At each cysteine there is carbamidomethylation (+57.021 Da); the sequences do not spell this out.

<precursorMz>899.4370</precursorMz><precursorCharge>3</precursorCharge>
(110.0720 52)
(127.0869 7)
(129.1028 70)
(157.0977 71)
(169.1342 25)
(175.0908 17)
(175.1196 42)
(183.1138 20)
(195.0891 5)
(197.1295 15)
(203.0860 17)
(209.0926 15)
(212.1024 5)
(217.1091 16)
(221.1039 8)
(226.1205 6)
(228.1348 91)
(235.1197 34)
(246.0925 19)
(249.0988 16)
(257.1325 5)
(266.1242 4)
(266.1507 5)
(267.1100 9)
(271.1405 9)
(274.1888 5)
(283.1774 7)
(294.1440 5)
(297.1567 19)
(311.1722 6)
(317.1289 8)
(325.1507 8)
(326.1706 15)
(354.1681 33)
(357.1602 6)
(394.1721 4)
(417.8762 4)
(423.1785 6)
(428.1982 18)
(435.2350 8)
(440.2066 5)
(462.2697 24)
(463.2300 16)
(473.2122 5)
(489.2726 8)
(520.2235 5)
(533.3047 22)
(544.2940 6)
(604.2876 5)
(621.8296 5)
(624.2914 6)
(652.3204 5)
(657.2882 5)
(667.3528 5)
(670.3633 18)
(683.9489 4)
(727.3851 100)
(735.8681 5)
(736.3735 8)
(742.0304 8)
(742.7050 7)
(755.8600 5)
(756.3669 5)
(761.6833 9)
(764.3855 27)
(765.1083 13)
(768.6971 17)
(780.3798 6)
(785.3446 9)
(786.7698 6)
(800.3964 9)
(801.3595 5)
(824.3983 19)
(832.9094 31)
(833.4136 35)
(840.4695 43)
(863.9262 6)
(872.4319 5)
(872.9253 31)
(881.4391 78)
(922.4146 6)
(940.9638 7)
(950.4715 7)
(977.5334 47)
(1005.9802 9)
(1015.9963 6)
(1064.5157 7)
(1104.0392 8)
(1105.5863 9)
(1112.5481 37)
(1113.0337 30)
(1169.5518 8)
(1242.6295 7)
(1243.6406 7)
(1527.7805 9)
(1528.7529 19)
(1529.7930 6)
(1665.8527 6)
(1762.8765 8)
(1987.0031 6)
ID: GVAMNPVEHPHGGGNHQHIGHASTVR
Match probability: 99%
Close rivals: n/a
Mods: none
Elemental formula: C113H174N42O34S
Mass error: -0.2 ppm
Share of listed intensity explained: 72%
Backbone bonds with an ion: 17 of 25
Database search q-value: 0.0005
Precursor neutral mass: 2695.289 Da
Assignments:
110.0720,immonium H
129.1028,a2+
157.0977,b2+
169.1342,int(PV-CO)
175.0908,int(AM-CO)
175.1196,y1+
195.0891,int(HG)
197.1295,int(PV)
203.0860,int(AM)
212.1024,int(NP)
228.1348,b3+
235.1197,int(HP)
246.0925,int(MN)
249.0988,int(EH-H2O)
266.1242,int(HQ)
267.1100,int(EH)
274.1888,y2+
311.1722,int(NPV)
317.1289,int(AMN)
326.1706,int(PVE)
462.2697,y4+
463.2300,int(PVEH)
473.2122,b5+
489.2726,y9++
520.2235,int(PHGGGN)
533.3047,y5+
544.2940,y10-H2O++
621.8296,y11++
652.3204,b7-NH3+
670.3633,y6+
727.3851,y7+
735.8681,y14++
736.3735,y14++ isotope
755.8600,y15-NH3++
756.3669,y15-NH3++ isotope
764.3855,y15++
780.3798,b8-H2O+
824.3983,y16-NH3++
832.9094,y16++
833.4136,y16++ isotope
840.4695,y8+
872.4319,y17-H2O++
872.9253,y17-NH3++
881.4391,y17++
940.9638,y18-H2O++
977.5334,y9+
1005.9802,y19-NH3++
1104.0392,y21-NH3++
1105.5863,y10+
1112.5481,y21++
1169.5518,b11+

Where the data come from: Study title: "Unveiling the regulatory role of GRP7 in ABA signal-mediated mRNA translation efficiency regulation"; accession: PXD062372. Organism: Arabidopsis thaliana. Anti-FLAG immunoprecipitation from three-day-old seedlings; elution in SDS buffer, Coomassie gel, in-gel DTT reduction, iodoacetamide alkylation, trypsin digestion, acetonitrile peptide extraction; nanoLC-MS/MS on Q Exactive. Conditions of this sample: material: seedlings, 3 days old; strain: Col-0; genotype: pACTIN2::FLAG-eL18y transgenic; extract: anti-FLAG immunoprecipitate; method: in-gel digest, nanoLC-MS/MS Q Exactive. Proteins were cut into peptides with trypsin. Fragmentation was carried out by HCD.